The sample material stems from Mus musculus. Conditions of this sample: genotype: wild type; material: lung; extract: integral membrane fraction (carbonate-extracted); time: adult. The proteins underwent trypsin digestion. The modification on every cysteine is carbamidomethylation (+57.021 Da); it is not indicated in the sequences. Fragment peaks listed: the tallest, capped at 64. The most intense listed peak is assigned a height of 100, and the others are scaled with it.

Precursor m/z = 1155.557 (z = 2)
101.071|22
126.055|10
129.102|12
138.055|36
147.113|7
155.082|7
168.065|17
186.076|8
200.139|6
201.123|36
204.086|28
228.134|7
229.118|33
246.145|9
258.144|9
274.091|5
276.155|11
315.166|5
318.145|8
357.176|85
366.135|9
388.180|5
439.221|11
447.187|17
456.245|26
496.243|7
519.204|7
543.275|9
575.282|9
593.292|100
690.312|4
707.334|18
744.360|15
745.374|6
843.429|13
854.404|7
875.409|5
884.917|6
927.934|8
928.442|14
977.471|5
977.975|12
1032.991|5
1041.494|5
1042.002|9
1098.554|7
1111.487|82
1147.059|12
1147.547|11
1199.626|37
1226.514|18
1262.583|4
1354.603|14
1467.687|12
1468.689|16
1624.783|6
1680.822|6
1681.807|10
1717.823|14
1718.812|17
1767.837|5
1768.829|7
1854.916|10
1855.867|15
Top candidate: DIQVSSGGVLKDPCFNPGYEK
Assignment confidence: almost certain, 99%
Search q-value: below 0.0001; Order taken from the database: D1-I2, S6-V9, P13-C14
Peak labels:
m/z 147.113: y1
m/z 276.155: y2
m/z 439.221: y3
m/z 496.243: y4
m/z 593.292: y5
m/z 707.334: y6
m/z 854.404: y7
m/z 1111.487: y9
m/z 1226.514: y10
m/z 1354.603: y11
m/z 1467.687: y12
m/z 1767.837: y16
m/z 927.934: y17(2+)
m/z 977.471: y18(2+)
m/z 1041.494: y19(2+)
m/z 229.118: b2
m/z 357.176: b3
m/z 456.245: b4
m/z 543.275: b5
m/z 1199.626: b12
m/z 1717.823: b16
m/z 129.102: y1-H2O
m/z 258.144: y2-H2O
m/z 575.282: y5-H2O
m/z 690.312: y6-NH3
m/z 875.409: y16-H2O(2+)
m/z 1032.991: y19-NH3(2+)
m/z 201.123: a2
m/z 155.082: internal PG
m/z 200.139: internal QV-CO
m/z 228.134: internal QV
m/z 315.166: internal QVS
m/z 318.145: internal PGY
m/z 447.187: internal PGYE
m/z 519.204: internal PCFN
m/z 101.071: Imm-Q
m/z 928.442: y17(2+)+i
m/z 1042.002: y19(2+)+i
m/z 1468.689: y12+i
m/z 1768.829: y16+i